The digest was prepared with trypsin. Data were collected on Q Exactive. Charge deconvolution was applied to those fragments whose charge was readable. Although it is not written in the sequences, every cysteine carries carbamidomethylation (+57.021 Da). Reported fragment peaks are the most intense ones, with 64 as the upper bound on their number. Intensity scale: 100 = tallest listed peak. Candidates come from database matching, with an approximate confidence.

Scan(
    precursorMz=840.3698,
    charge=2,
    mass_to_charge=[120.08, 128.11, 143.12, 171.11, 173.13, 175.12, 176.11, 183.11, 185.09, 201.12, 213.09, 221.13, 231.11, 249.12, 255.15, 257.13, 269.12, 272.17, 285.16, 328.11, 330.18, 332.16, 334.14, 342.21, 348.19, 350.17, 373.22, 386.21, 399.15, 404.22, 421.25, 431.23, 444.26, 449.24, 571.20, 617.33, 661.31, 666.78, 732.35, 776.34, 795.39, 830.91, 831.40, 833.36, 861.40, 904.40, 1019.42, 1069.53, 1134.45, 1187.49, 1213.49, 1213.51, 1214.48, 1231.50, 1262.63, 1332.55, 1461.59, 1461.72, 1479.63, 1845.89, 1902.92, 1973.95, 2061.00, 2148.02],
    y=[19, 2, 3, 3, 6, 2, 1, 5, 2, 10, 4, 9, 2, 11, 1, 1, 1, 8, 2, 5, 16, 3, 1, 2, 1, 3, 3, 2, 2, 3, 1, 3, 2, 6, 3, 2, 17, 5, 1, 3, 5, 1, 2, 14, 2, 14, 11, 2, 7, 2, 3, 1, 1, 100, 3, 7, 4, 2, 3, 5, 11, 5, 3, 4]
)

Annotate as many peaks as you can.
175.12 is y1; 272.17 is y2; 373.22 is y3; 444.26 is y4; 833.36 is y8; 1134.45 is y11; 1231.50 is y12; 1332.55 is y13; 666.78 is y13(2+); 1479.63 is y14; 201.12 is b2; 348.19 is b3; 449.24 is b4; 255.15 is y2-17; 1213.49 is y12-18; 1214.48 is y12-17; 183.11 is b2-18; 330.18 is b3-18; 431.23 is b4-18; 173.13 is a2; 421.25 is a4; 185.09 is internal-PD-28; 213.09 is internal-PD; 221.13 is internal-TF-28; 231.11 is internal-TF-18; 249.12 is internal-TF; 328.11 is internal-PDD; 332.16 is internal-TFT-18; 350.17 is internal-TFT; 399.15 is internal-PDDA; 571.20 is internal-PDDAGD; 120.08 is Imm-F

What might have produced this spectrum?
VTFTPDDAGDGCATPR
Probability: 0.99

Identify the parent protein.
Peptidase M20/M25/M40, putative (Tb06.28F21.350, Q581E8), residues 367 to 382.

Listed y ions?
y1, y2, y3, y4, y8, y11, y12, y13 and y14.

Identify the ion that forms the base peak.
That's y12 at m/z 1231.50, in other words the last 12 residues (PDDAGDGCATPR), charge 1+.

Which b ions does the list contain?
b2, b3 and b4.